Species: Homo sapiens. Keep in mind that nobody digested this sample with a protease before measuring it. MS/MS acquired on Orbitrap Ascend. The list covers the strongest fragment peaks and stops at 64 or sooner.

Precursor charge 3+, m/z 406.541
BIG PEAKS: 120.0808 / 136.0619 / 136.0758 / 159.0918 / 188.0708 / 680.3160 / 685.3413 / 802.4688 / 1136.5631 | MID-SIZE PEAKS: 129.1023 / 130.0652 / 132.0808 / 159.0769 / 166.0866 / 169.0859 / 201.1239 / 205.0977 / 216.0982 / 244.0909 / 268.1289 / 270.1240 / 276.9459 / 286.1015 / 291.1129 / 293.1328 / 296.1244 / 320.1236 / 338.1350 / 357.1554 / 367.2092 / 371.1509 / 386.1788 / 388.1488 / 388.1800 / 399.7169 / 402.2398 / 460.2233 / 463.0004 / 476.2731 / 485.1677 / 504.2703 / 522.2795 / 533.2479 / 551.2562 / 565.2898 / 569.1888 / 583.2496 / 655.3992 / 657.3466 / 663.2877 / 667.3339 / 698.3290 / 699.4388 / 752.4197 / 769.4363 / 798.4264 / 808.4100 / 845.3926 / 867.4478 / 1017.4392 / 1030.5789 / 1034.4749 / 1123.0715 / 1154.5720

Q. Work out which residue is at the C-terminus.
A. Tryptophan, i.e. W.

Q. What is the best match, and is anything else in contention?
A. EVRHYLSQW 99%

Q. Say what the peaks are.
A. {"Imm-Y": 136.08, "Imm-W": 159.09, "a2": 201.12, "y1": 205.10, "b3-18": 367.21, "b6(2+)": 399.72, "b4-18": 504.27, "b4": 522.28, "a5": 657.35, "b5-18": 667.33, "b5": 685.34, "b6": 798.43, "b7-18": 867.45}

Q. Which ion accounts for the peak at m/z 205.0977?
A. The ion y1 gives the peak at m/z 205.0977; it corresponds to the last residue (W), charge 1+.

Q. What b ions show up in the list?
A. b4, b5 and b6.